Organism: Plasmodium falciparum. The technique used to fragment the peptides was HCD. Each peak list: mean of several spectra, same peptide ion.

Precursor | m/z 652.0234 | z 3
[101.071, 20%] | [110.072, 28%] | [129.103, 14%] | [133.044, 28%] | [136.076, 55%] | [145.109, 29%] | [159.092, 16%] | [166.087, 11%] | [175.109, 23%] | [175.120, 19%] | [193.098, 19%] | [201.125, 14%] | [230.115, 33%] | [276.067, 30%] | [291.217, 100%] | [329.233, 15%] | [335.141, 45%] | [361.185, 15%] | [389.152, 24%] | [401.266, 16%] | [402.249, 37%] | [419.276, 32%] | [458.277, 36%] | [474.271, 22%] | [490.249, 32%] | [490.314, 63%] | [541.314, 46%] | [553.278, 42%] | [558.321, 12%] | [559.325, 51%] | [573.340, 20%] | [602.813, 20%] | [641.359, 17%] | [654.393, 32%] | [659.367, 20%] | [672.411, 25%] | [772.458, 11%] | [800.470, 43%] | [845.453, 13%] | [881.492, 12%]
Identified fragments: 101.071 imm(Q), 133.044 imm(C(cam)), 136.076 imm(Y), 145.109 cleaved tag, 276.067 internal-C(cam)D, 291.217 y1, 329.233 b2, 389.152 internal-LC(cam)D, 401.266 y2-H2O, 402.249 y2-NH3, 419.276 y2, 458.277 b3, 490.314 y3, 541.314 b4-H2O, 559.325 b4, 654.393 b5-H2O, 672.411 b5, 800.470 b6, 881.492 y6
Sequence: (itraq4)-AIETLQLC(cam)DIYAQK(itraq4) - firm
Formula: C81[13C]6H144N20[15N]2O26S
Monoisotopic mass: 1953.0485 Da
Explained intensity: 61%
Backbone bonds with an ion: 9 of 13
Residues whose order the peaks leave open: A1-I2, L7-C8, D9-Y11